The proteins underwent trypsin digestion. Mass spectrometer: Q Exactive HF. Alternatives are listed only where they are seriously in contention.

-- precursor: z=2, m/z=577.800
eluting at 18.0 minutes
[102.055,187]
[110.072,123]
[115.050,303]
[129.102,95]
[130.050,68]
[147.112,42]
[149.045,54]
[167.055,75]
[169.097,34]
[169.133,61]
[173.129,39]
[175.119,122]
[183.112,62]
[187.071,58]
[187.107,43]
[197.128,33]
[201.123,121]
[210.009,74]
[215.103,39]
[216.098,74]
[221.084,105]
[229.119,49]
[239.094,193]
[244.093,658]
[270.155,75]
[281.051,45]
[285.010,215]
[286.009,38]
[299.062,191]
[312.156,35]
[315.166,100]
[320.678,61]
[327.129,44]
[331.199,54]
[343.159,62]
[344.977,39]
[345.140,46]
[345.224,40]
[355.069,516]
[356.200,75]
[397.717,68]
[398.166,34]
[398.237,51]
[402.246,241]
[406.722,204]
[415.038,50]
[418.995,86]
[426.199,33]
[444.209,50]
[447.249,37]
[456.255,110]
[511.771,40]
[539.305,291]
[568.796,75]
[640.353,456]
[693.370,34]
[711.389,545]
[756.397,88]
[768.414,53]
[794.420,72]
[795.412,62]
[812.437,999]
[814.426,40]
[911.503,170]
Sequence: GGEVTATHGGLR
Estimated probability: 0.99
PTMs: none | Share of listed intensity explained: 68% | Backbone bonds with an ion: 9 of 11 | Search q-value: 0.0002 | Observed mass: 1153.585 Da | Order not shown by the fragments: G10-L11
Peak assignments:
immonium E 102.055
immonium H 110.072
b2+ 115.050
internal-VT-CO 173.129
y1+ 175.119
internal-VT-H2O 183.112
internal-GE 187.071
internal-VT 201.123
a3+ 216.098
internal-EV 229.119
b3+ 244.093
a4+ 315.166
y6++ 320.678
b4+ 343.159
y3+ 345.224
y7++ 356.200
y8-H2O++ 397.717
y4+ 402.246
y8++ 406.722
b5-H2O+ 426.199
b5+ 444.209
y9-H2O++ 447.249
y9++ 456.255
y10-H2O++ 511.771
y5+ 539.305
p-H2O++ 568.796
y6+ 640.353
y7+ 711.389
y8-H2O+ 794.420
y8-NH3+ 795.412
y8+ 812.437
y9+ 911.503